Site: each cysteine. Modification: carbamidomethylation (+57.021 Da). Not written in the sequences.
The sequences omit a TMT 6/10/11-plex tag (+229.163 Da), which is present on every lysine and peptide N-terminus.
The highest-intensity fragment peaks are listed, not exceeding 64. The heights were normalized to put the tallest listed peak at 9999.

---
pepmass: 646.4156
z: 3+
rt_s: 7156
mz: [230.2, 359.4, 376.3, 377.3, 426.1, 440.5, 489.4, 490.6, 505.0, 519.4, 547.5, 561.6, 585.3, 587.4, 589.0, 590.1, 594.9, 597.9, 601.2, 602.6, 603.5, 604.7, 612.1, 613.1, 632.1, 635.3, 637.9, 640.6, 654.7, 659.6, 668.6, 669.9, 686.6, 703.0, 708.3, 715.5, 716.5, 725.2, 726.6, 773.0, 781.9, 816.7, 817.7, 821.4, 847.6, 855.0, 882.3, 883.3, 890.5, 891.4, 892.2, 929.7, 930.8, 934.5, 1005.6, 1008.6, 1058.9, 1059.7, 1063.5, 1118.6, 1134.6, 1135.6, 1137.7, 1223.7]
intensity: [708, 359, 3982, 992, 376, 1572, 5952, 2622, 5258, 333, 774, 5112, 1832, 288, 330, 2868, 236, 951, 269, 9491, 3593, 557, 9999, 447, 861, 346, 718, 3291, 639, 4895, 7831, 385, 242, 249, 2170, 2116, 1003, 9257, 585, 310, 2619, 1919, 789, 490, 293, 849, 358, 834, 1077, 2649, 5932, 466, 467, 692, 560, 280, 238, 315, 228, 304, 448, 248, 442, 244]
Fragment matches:
359.4	y1-NH3
376.3	y1
377.3	y1 13C
440.5	b3++
489.4	y2
505.0	b4++
561.6	b5++
585.3	y8-H2O++ or y3-NH3
587.4	b1
602.6	y3
603.5	y3 13C
612.1	b6++
640.6	prec-H2O+++
659.6	b7-H2O++
668.6	b7++
715.5	y4
716.5	y4 13C
725.2	b8++
781.9	b9++
816.7	y5
817.7	y5 13C
929.7	y6
1008.6	b4
1058.9	y7
Candidate sequences:
* KYEELTILLK | almost certain
PTMs: only the fixed ones
Formula: C83[13C]12H160N15[15N]3O23
Calculated mass: 1936.2217 Da
Precursor mass error: +1.7 ppm
Matched intensity: 71%
Bond coverage: 8 of 9
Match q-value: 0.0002
Species: Paratrimastix pyriformis

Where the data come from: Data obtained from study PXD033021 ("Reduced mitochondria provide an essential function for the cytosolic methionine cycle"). The sample was obtained from Paratrimastix pyriformis. Sample conditions: material: cells; tmt channels: differential centrifugation subcellular fractions (LOPIT). Enzymatic digestion was performed using trypsin. Instrument used: Orbitrap Fusion. Fragmentation used: CID. MS2 resolution: low (0.5 m/z tolerance).